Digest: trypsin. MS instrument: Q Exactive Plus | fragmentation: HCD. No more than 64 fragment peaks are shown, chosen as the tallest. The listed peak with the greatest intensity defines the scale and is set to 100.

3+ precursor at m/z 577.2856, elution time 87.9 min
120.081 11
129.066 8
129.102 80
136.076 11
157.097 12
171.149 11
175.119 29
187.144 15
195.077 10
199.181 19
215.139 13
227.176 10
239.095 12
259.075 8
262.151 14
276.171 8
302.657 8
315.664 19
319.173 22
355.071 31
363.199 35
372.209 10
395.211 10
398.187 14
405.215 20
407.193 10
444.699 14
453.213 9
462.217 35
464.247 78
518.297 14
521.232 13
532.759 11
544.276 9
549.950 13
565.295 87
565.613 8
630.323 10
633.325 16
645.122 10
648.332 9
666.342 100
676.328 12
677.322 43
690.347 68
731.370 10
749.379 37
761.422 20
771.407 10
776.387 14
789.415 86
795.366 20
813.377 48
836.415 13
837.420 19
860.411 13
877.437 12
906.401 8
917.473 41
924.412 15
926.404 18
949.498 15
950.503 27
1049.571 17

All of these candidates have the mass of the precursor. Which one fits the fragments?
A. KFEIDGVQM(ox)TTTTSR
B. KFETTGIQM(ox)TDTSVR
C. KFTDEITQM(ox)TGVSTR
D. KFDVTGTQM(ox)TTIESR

The peptide is KFEIDGVQM(ox)TTTTSR (A). How many b and y ions does each candidate match? 17 for A, 3 for B, 4 for C and 6 for D.

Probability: 99%
Annotated peaks: 120.081 -> F immonium | 129.102 -> int(GV-CO) | 157.097 -> int(GV) | 175.119 -> y1 | 262.151 -> y2 | 276.171 -> b2 | 363.199 -> y3 | 395.211 -> b7 2+ | 398.187 -> y7-H2O 2+ | 405.215 -> b3 | 407.193 -> y7 2+ | 462.217 -> y8-H2O 2+ | 464.247 -> y4 | 518.297 -> b4 | 532.759 -> b9 2+ | 565.295 -> y5 | 633.325 -> b5 | 648.332 -> y6-H2O | 666.342 -> y6 | 690.347 -> b6 | 749.379 -> y7-CH4SO | 761.422 -> a7 | 771.407 -> b7-H2O | 789.415 -> b7 | 795.366 -> y7-H2O | 813.377 -> y7 | 877.437 -> y8-CH4SO | 917.473 -> b8 | 924.412 -> y8-NH3